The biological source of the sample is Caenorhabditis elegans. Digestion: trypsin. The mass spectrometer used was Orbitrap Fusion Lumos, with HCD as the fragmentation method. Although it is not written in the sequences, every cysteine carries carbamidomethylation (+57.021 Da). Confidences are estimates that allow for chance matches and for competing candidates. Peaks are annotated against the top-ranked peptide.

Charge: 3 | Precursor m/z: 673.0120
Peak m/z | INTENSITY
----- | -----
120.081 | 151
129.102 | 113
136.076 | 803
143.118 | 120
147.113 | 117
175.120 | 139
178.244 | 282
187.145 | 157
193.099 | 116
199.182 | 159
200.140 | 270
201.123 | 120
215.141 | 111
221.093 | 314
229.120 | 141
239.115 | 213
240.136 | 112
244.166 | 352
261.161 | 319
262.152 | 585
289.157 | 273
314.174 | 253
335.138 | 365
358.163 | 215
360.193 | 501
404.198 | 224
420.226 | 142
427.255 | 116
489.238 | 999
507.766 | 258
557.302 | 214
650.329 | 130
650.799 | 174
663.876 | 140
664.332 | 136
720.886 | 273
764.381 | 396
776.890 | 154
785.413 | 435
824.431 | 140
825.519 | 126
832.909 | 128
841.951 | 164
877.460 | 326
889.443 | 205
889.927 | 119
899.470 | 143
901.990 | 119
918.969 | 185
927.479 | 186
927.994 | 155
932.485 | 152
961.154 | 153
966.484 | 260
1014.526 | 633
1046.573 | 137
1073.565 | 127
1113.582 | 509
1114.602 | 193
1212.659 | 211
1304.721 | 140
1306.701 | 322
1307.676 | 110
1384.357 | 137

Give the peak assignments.
y1: 147.113
y2: 244.166
y3: 404.198
y5: 650.329
y6: 764.381
y7: 877.460
y8: 1014.526
y8^2+: 507.766
y9: 1113.582
y9^2+: 557.302
y10: 1212.659
y12^2+: 720.886
y13^2+: 785.413
y14^2+: 841.951
y16^2+: 927.479
b2: 221.093
b3: 335.138
y1-18: 129.102
y13-17^2+: 776.890
y16-17^2+: 918.969
a2: 193.099
int(DL-28): 201.123
int(DL): 229.120
int(IED): 358.163
int(DLVV): 427.255
imm F: 120.081
imm Y: 136.076

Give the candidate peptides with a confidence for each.
1) YGNIEDLVVHLNFVCPK - 0.99

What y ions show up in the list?
y1, y2, y3, y5, y6, y7, y8, y9, y10, y12, y13, y14 and y16.

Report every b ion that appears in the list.
b2 and b3.

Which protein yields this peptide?
Alkyldihydroxyacetonephosphate synthase (ads-1, O45218), residues 255 to 271.